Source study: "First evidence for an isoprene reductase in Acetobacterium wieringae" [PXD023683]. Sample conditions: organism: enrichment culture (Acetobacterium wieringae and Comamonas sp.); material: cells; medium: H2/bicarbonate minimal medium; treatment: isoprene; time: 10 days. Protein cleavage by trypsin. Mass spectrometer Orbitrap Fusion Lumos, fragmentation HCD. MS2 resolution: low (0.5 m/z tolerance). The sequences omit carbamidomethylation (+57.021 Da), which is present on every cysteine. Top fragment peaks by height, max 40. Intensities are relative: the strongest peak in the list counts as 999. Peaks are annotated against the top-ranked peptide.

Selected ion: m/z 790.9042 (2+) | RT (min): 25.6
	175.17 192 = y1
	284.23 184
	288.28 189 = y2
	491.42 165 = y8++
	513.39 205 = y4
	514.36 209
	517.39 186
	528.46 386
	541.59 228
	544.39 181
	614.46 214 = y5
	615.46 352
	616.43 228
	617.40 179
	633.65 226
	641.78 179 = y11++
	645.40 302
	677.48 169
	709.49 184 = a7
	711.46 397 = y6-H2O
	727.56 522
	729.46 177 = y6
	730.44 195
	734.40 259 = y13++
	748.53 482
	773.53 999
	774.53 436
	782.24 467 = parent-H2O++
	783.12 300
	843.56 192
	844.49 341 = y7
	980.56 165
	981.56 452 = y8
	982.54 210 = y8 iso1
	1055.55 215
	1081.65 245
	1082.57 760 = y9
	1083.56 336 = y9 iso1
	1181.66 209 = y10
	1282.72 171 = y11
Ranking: {"IGQTVTHN[Deamidated]DTPQIR": "about even", "IGQTVTHNDTPQ[Deamidated]IR": "less likely"}
The peaks do not settle the modification site.
Measured neutral mass: 1579.794 Da